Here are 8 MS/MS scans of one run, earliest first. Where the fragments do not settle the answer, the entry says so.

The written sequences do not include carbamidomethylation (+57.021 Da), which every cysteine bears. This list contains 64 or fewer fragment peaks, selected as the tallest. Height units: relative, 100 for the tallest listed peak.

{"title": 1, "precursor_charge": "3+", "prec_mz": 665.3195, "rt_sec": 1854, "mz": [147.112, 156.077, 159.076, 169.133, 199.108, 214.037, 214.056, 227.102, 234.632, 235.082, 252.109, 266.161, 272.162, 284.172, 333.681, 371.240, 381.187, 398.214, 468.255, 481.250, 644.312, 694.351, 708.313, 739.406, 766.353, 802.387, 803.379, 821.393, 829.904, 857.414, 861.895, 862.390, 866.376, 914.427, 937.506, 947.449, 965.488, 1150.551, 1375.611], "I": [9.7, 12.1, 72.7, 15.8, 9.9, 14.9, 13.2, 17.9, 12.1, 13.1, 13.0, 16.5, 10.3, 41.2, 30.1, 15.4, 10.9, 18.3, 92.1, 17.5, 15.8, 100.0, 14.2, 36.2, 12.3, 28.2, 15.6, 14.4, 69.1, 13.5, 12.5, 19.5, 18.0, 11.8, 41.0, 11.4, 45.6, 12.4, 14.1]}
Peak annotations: 147.11 y1 +K, 284.17 y2 +H, 708.31 y5 +RMD[+21.9819], 866.38 y7 +GT, 861.90 y14++, 159.08 b2 +TG, 272.16 b3 +L, 739.41 b7, 965.49 b9 +PE, 266.16 y2-H2O, 937.51 a9, 468.26 internal-PVRD, 694.35 internal-PVRDPE, 862.39 y14++ isotope
Interpretation: TGLPVRDPEYGTRMDHK with a sodium ion in place of a proton (+21.982 Da) (unlocalised)
Estimated probability: 90%
Other possibilities: none

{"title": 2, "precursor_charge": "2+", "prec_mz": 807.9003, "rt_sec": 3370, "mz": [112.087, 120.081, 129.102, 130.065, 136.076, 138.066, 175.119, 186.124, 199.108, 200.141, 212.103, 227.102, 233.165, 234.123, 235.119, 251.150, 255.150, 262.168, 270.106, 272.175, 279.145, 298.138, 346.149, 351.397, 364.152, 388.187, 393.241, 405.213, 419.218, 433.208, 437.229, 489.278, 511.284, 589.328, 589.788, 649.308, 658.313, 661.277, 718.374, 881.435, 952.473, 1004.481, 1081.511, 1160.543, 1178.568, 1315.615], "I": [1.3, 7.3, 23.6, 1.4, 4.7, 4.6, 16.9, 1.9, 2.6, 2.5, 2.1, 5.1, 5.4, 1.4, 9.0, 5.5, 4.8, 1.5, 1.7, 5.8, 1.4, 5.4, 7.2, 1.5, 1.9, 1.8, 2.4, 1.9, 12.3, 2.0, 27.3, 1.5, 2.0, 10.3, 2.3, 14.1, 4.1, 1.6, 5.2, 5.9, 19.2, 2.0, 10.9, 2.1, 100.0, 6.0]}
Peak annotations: 175.12 y1 +R, 405.21 y3 +TE, 718.37 y6 +E[+14.0157]AV, 881.44 y7 +Y, 952.47 y8 +A, 1081.51 y9 +E, 1178.57 y10 +P, 589.79 y10++, 1315.62 y11 +H, 658.31 y11++, 437.23 b3 +WLH, 388.19 y3-NH3, 649.31 y11-H2O++, 419.22 b3-H2O, 272.18 a2, 199.11 internal-PE-CO, 227.10 internal-PE, 235.12 internal-HP, 251.15 internal-LH, 298.14 internal-PEA, 364.15 internal-EAY, 112.09 Imm-R-NH3, 136.08 Imm-Y
Interpretation: WLHPEAYE[+14.0157]AVTER
Estimated probability: 30%
Other possibilities: WLHPEAYEAVTE[+14.0157]R (prob. 20%)
Positional isomers that this scan does not fully resolve.

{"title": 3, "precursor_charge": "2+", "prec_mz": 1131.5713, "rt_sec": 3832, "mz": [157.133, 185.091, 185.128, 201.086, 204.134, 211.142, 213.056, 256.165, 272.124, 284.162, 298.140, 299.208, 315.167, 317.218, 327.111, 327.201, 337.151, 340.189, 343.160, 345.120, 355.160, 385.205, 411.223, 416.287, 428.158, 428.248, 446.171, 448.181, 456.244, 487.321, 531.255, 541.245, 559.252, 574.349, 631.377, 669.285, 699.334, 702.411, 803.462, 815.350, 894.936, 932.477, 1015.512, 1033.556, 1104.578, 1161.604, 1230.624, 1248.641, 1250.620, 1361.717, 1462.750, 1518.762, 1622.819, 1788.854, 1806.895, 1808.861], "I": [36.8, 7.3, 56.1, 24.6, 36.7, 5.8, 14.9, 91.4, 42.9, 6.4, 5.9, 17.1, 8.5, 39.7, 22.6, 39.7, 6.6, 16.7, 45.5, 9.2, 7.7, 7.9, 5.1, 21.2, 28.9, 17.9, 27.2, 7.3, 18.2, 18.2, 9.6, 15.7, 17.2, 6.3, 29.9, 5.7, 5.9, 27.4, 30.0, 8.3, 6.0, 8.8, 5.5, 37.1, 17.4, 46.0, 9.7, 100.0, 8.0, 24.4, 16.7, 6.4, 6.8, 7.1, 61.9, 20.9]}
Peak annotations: 204.13 y2 +GK, 317.22 y3 +L, 416.29 y4 +V, 185.13 b2 +AI, 256.17 b3 +A, 327.20 b4 +A, 456.24 b5 +E, 299.21 y3-H2O, 157.13 a2, 428.25 a5, 272.12 internal-AAE, 298.14 internal-AEP, 315.17 internal-VSGA, 343.16 internal-TPGS, 355.16 internal-AEPG, 385.21 internal-IAAE
Interpretation: AIAAEPGCTVSGATETPGSSVLGK isolated at M+2
Estimated probability: 90%
Other possibilities: none

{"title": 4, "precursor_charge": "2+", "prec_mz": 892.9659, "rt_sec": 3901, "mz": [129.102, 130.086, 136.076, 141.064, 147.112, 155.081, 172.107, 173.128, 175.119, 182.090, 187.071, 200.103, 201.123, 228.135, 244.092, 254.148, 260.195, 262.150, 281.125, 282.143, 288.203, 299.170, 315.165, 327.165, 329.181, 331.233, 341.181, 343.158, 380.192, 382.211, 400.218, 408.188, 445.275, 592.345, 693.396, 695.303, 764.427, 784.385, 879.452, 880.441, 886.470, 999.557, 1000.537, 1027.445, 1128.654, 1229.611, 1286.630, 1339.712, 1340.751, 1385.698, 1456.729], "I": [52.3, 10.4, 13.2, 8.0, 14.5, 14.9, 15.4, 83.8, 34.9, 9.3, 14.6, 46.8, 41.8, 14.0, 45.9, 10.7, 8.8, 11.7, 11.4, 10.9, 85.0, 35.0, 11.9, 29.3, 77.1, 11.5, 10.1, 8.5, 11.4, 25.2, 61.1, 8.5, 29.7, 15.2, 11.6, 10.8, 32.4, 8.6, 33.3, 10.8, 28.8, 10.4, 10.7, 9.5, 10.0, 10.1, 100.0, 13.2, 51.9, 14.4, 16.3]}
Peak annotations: 147.11 y1 +K, 260.20 y2 +I, 331.23 y3 +A, 445.28 y4 +N, 592.35 y5 +F, 693.40 y6 +T, 764.43 y7 +A, 879.45 y8 +D, 1229.61 y12, 1286.63 y13 +G, 1385.70 y14 +V, 1456.73 y15 +A, 201.12 b2 +TV, 329.18 b3 +Q, 400.22 b4 +A, 129.10 y1-H2O, 130.09 y1-NH3, 784.39 y16-NH3++, 382.21 b4-H2O, 173.13 a2, 155.08 internal-GP, 172.11 internal-QA-CO, 187.07 internal-DA, 200.10 internal-QA, 228.14 internal-VQ, 254.15 internal-GPV, 299.17 internal-VQA
Interpretation: TVQAVGN[-17.0265]GPVDATFNAIK
Estimated probability: 70%
Other possibilities: none

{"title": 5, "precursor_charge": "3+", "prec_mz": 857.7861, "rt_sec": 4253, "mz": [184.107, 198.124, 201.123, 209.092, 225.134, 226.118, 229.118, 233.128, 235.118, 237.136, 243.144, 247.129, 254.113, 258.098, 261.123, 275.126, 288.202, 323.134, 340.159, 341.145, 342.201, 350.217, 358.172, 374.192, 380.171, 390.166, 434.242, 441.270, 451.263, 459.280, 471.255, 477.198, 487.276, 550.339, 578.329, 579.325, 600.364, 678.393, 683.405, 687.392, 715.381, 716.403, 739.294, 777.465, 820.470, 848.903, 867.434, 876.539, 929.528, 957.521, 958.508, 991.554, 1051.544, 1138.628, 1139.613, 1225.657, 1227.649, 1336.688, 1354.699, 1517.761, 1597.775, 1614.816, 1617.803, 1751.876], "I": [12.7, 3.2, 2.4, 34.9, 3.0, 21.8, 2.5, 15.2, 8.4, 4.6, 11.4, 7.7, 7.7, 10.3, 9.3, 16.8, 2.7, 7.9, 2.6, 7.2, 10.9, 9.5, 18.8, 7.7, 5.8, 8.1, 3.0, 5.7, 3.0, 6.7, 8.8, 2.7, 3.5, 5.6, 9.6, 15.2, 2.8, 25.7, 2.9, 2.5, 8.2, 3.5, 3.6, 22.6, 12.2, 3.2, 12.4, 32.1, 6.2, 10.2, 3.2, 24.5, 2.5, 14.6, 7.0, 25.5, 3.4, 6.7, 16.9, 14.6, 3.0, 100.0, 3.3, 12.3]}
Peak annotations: -
Interpretation: unidentified

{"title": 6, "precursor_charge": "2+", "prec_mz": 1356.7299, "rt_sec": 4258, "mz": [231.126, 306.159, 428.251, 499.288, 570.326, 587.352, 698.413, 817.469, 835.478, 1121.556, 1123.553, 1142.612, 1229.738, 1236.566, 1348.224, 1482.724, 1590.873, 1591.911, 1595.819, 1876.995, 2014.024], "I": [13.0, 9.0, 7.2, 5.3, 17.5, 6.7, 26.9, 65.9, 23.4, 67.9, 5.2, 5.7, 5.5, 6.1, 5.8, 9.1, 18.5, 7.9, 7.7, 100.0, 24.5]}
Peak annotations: 306.16 y2 +MR, 1121.56 y11, 2014.02 y19, 1142.61 y22++ +AAK, 428.25 b4, 499.29 b5 +A, 570.33 b6 +A, 698.41 b7 +K, 835.48 b8 +H, 1229.74 b12, 1590.87 b15 +M[+15.9949]VD, 817.47 b8-H2O
Interpretation: KALDAAKHPALLM[+15.9949]VDGVSSVGSLEMR isolated at M+1
Estimated probability: 90%
Other possibilities: none

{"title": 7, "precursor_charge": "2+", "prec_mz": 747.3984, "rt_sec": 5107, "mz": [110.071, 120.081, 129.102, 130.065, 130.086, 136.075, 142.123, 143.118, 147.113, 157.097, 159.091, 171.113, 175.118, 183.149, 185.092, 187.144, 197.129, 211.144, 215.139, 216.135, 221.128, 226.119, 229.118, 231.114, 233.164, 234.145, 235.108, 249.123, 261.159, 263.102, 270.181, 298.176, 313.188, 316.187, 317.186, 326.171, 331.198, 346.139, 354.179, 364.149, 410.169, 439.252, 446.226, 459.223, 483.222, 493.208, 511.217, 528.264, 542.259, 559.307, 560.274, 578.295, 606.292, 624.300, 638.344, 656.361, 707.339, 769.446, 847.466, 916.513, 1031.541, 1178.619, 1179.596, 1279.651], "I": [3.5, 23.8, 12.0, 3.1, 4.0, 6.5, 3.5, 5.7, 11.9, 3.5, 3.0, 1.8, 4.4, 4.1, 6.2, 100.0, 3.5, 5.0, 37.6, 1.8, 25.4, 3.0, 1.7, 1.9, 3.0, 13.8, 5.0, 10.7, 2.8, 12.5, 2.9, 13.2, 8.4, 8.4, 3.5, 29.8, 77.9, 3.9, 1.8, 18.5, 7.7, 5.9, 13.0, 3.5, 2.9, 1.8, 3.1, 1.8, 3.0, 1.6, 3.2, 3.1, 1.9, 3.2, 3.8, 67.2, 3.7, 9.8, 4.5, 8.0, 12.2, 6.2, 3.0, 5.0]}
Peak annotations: 147.11 y1 +K, 234.15 y2 +S, 331.20 y3 +P, 446.23 y4 +D, 559.31 y5 +L, 656.36 y6 +P, 769.45 y7 +L, 916.51 y8 +F, 1031.54 y9 +D, 1178.62 y10 +F, 129.10 y1-H2O, 130.09 y1-NH3, 216.14 y2-H2O, 313.19 y3-H2O, 215.14 a2, 157.10 internal-PS-CO, 183.15 internal-LP-CO, 185.09 internal-PS, 211.14 internal-LP, 229.12 internal-LD, 233.16 internal-FL-CO, 235.11 internal-FD-CO, 261.16 internal-FL, 263.10 internal-FD, 326.17 internal-PLD, 410.17 internal-FDF, 439.25 internal-LPLD, 120.08 Imm-F
Interpretation: ELAFDFLPLDPSK isolated at M+2
Estimated probability: 98%
Other possibilities: none

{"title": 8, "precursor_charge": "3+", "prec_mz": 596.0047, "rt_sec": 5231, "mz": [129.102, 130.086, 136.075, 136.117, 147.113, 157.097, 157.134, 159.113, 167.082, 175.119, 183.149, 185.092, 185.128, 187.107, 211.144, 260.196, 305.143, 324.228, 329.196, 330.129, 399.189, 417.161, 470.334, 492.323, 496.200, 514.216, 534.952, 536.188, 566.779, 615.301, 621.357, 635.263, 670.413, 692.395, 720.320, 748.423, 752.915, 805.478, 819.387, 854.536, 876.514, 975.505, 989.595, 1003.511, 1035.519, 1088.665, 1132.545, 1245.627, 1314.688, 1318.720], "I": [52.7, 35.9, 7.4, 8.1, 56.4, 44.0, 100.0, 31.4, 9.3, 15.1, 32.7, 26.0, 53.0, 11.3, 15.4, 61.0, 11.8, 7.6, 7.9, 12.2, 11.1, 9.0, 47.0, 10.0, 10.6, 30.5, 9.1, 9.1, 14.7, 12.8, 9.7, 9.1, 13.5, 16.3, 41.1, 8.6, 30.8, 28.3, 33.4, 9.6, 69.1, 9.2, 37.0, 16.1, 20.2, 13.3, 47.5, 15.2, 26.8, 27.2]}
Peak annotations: 147.11 y1 +K, 260.20 y2 +L, 470.33 y4 +PI, 621.36 y5 +E[+21.9819], 692.40 y6 +A, 805.48 y7 +L, 876.51 y8 +A, 989.60 y9 +I, 1088.67 y10 +V, 1318.72 y12 +DD, 752.92 y14++ +SV, 185.13 b2 +LA, 129.10 y1-H2O, 130.09 y1-NH3, 157.13 a2, 157.10 internal-PS-CO, 159.11 internal-SV-CO, 167.08 internal-PS-H2O, 183.15 internal-PI-CO, 185.09 internal-PS, 187.11 internal-SV, 211.14 internal-PI, 324.23 internal-PIL, 330.13 internal-VDD, 399.19 internal-PSVD, 417.16 internal-SVDD, 514.22 internal-PSVDD
Interpretation: LAPSVDDVIALAEPILK + a sodium ion in place of a proton (+21.982 Da) (site open)
Estimated probability: 90%
Other possibilities: none

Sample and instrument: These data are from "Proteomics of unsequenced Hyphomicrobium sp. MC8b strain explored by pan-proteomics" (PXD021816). Organism of origin: Hyphomicrobium sp. MC8b. Cell pellets lysed in LDS buffer with bead beating; short SDS-PAGE, single gel band in-gel trypsin digestion; nanoLC C18 90-min gradient on Q Exactive HF, Top20 data-dependent HCD, label-free quantification. Conditions of this sample: strain: MC8b; material: cells; medium: mineral minimal medium; time: exponential phase; genome: PRJEB40967. Proteolysis was carried out with trypsin. The experiment used Q Exactive HF as its mass spectrometer.